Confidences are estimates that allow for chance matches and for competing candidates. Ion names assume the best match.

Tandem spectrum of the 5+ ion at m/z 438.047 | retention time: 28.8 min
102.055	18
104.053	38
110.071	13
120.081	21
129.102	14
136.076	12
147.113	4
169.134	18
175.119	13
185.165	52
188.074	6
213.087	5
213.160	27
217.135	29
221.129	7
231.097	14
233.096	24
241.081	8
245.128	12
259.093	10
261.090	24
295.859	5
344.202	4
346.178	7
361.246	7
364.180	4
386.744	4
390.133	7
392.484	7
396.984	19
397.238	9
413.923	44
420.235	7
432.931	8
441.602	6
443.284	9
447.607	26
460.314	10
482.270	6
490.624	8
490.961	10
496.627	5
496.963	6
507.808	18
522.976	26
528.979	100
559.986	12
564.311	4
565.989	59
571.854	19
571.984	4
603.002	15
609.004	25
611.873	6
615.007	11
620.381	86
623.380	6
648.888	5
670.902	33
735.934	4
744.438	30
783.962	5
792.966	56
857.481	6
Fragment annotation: 175.119: y1, 386.744: y6^2, 443.284: y7^2, 295.859: y7^3, 507.808: y8^2, 571.854: y9^2, 620.381: y10^2, 413.923: y10^3, 670.902: y11^2, 447.607: y11^3, 744.438: y12^2, 496.627: y12^3, 792.966: y13^2, 528.979: y13^3, 857.481: y14^2, 615.007: y15^3, 213.160: b2, 344.202: b3, 611.873: y10-NH3^2, 735.934: y12-NH3^2, 783.962: y13-H2O^2, 185.165: a2, 217.135: internal PF-CO, 231.097: internal EE-CO, 233.096: internal ME-CO, 241.081: internal EE-H2O, 245.128: internal PF, 259.093: internal EE, 261.090: internal ME, 346.178: internal PFT, 390.133: internal MEE, 102.055: immonium E, 104.053: immonium M, 120.081: immonium F, 496.963: y12^3+i
Peptide: VLMEEPFTPKELKEAIRR (prob. 99%)
Modified residues: none
Theoretical neutral mass: 2185.1929 Da
Share of listed intensity explained: 70%
Protein: Elongation factor G (fusA, B2UMU2)
Position in protein: 252-269
Observed mass: 2185.199 Da

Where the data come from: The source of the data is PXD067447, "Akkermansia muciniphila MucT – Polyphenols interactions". Sample origin: Akkermansia muciniphila ATCC BAA-835. Recorded for this sample: strain: MucT (ATCC BAA-835); material: cells; medium: basal medium; treatment: vehicle control; time: 12 h. The proteins underwent trypsin digestion. Fragmentation was carried out by HCD, with Orbitrap Exploris 480 as the instrument.